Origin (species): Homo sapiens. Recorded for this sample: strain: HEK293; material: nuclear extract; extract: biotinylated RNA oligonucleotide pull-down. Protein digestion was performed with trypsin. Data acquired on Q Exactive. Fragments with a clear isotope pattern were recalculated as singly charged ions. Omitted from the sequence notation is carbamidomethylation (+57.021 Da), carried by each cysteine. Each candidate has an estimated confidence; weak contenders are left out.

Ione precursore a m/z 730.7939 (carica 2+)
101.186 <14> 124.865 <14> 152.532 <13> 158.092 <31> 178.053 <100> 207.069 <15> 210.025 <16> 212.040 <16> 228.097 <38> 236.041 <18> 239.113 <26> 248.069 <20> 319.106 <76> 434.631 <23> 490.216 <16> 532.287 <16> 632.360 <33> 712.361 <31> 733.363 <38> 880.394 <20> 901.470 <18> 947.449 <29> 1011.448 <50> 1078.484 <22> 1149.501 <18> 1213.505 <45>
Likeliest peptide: SCAMMM(ox)GCVIER, 0.85
Mods: oxidation on M6; Chemical formula: C55H97N17O19S5; Theoretical neutral mass: 1459.5750 Da; Precursor mass error: -1.2 ppm; Intensity explained: 40%; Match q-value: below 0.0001; Source protein: Large ribosomal subunit protein mL39 (MRPL39, Q9NYK5); Residues: 145-156; Species: Homo sapiens; Order not shown by the fragments: S1-C2, G7-R12
Explained peaks:
733.36: y6
880.39: y7 +M(ox)
1011.45: y8 +M
1213.51: y10 +AM
248.07: b2 +SC
319.11: b3 +A
158.09: y1-NH3
1078.48: y9-CH4SO